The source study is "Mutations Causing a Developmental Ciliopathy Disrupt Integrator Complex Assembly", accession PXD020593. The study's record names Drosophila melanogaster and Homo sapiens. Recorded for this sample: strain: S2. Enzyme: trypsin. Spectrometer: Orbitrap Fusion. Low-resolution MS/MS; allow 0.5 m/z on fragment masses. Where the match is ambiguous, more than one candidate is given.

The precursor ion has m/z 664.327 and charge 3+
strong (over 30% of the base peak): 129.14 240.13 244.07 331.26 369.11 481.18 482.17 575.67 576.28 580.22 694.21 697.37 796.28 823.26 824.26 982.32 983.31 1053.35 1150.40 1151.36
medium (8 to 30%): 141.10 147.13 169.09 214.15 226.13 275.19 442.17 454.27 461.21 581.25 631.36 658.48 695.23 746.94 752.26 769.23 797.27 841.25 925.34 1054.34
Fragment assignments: y1 147.13; y2 275.19; y4 461.21; y11^2+ 575.67; y5 576.28; b5-H2O 580.22; y12-H2O^2+ 631.36; p-H2O^3+ 658.48; b6-H2O 694.21; y13^2+ 697.37; y14^2+ 746.94; y7 796.28; y7 isotope 797.27; b7-H2O 823.26; b7 841.25; y8 925.34; y9 982.32; y9 isotope 983.31; y10 1053.35; y10 isotope 1054.34; y11 1150.40; y11 isotope 1151.36
Peptide call: QQELVNEPAGEGYDSVKK
P(correct): 0.99
Formula: C85H135N23O32
Intensity explained: 60%
Source protein: GM14169p (Mad1, Q95S25)
Species: Drosophila melanogaster
Measured neutral mass: 1989.959 Da
Order not shown by the fragments: Q1-L4, N6-E7, G12-Y13, S15-V16